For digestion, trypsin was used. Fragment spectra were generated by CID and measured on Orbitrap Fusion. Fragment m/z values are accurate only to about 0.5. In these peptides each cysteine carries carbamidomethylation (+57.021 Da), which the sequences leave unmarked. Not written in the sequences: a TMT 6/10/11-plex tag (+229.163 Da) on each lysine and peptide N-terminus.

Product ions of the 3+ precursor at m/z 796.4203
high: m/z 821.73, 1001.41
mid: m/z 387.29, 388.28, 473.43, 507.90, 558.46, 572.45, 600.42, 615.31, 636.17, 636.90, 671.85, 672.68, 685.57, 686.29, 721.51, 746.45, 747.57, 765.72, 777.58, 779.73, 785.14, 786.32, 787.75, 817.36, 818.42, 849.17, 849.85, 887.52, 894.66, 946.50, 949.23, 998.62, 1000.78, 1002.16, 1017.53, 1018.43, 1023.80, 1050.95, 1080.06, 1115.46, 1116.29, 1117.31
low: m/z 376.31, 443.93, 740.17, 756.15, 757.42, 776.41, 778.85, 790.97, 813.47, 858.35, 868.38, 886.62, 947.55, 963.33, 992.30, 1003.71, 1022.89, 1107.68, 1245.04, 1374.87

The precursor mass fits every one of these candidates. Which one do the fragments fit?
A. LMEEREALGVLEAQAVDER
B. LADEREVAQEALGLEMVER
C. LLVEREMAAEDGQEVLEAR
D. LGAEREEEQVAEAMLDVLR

(D)

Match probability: 99%
Interpreted peaks: 387.29 (y3) | 388.28 (y3 M+1) | 507.90 (b7 2+) | 600.42 (b4) | 615.31 (y5) | 636.17 (b9 2+) | 686.29 (b10 2+) | 721.51 (b11 2+) | 746.45 (y6) | 786.32 (b12 2+) | 817.36 (y7) | 818.42 (y7 M+1) | 821.73 (b13 2+) | 868.38 (b6-NH3) | 894.66 (y15 2+) | 946.50 (y8) | 947.55 (y8 M+1) | 1001.41 (b16 2+) | 1017.53 (y9) | 1022.89 (y18 2+) | 1050.95 (b17 2+) | 1116.29 (y10) | 1117.31 (y10 M+1)